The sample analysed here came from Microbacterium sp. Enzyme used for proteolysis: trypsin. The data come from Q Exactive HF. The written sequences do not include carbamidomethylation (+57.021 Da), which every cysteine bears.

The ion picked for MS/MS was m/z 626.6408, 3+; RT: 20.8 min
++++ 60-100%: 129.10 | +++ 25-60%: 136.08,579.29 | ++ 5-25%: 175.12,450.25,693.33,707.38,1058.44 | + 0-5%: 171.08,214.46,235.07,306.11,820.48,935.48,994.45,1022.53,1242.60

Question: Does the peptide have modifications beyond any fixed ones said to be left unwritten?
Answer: Yes. The peptide carries the following: oxidation on M3.

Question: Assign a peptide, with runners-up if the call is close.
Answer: KSM[+15.9949]ATTGYSDLKEFQR (0.99)

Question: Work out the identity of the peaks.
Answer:
ion	m/z
y1	175.12
y3	450.25
y4	579.29
y5	707.38
y6	820.48
y7	935.48
y8	1022.53
y10	1242.60
b7	693.33
b10	1058.44
b10-CH4SO	994.45
int. SM[+15.9949]	235.07
int. SM[+15.9949]A	306.11
Imm-Y	136.08

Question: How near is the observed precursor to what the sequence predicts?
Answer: The mass error is +0.9 ppm, as the calculated m/z is 626.6402.

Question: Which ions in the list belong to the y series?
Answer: y1, y3, y4, y5, y6, y7, y8 and y10.